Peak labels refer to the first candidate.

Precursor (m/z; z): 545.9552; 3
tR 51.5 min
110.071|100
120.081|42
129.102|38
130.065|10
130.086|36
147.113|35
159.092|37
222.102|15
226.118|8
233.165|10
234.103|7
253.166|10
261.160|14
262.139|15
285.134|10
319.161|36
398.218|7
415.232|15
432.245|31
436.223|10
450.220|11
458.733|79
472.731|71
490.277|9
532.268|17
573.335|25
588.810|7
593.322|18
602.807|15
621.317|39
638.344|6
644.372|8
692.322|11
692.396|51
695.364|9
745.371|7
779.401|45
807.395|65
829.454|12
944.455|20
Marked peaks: 147.11 y1 +K; 262.14 y2 +D; 319.16 y3 +G; 432.25 y4 +L; 692.40 y6 +FL; 829.45 y7 +H; 415.23 y7^2; 490.28 b4; 621.32 b5 +M; 807.40 b6 +W; 944.46 b7 +H; 472.73 b7^2; 602.81 b9^2 +FL; 745.37 b12^2 +LGD; 129.10 y1-H2O; 130.09 y1-NH3; 253.17 b2-NH3; 593.32 a5; 779.40 a6; 233.17 internal FL-CO; 261.16 internal FL; 285.13 internal HF; 398.22 internal HFL; 110.07 H immonium; 120.08 F immonium; 159.09 W immonium
Possible peptides:
#1 LRYGMWHFLLGDK 0.99
Precursor mass error: +2.8 ppm; Intensity explained: 78%; Bonds covered: 8 of 12; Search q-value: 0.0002; From protein: NADH dehydrogenase [ubiquinone] 1 alpha subcomplex subunit 10, mitochondrial (NDUFA10, O95299); Protein positions: 36-48

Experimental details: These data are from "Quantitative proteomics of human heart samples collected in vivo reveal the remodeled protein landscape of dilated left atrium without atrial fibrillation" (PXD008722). Species: Homo sapiens. Recorded for this sample: material: right atrium biopsy; clinical group: mitral valve regurgitation; fraction: 7. Enzyme: trypsin. How were the spectra acquired? On Q Exactive, using HCD.